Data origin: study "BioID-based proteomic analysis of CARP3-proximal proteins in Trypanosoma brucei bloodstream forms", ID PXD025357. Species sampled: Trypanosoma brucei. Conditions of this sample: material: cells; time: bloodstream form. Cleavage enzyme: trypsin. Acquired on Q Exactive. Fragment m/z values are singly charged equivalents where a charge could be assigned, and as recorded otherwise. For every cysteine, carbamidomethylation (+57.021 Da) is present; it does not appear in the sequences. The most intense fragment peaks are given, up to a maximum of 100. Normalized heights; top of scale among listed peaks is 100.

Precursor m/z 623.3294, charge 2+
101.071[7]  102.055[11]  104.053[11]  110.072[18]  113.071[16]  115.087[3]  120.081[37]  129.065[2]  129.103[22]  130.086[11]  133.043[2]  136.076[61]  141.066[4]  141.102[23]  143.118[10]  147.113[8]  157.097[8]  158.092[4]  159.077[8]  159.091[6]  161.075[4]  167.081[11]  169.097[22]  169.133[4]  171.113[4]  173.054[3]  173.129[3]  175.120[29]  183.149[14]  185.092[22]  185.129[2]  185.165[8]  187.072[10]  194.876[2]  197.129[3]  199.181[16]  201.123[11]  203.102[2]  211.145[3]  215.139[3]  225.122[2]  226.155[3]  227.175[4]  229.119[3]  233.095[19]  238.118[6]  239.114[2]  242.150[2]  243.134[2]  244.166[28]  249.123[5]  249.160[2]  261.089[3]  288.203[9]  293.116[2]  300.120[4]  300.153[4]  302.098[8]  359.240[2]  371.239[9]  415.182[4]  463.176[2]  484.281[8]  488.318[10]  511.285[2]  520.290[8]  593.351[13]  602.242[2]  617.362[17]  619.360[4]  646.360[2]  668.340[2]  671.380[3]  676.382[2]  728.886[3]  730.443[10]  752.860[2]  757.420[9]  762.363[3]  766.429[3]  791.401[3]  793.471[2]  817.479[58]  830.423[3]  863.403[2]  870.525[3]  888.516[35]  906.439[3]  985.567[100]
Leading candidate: EMPASLESILR
Posterior probability: 99%
PTMs: none; Molecular formula: C53H92N14O18S; Precursor mass error: +0.6 ppm; Bonds covered: 8 of 10; Source protein: Tb-292 membrane associated protein (Tb03.5L5.760, Q580S2); Protein's organism: Trypanosoma brucei; Neutral mass: 1244.644 Da; Order not shown by the fragments: E1-M2, S8-I9
Assignments: 175.120 y1 | 288.203 y2 | 488.318 y4 | 617.362 y5 | 730.443 y6 | 817.479 y7 | 888.516 y8 | 985.567 y9 | 261.089 b2 | 158.092 y1-NH3 | 484.281 y9-H2O^2+ | 102.055 a1 | 233.095 a2 | 104.053 immonium M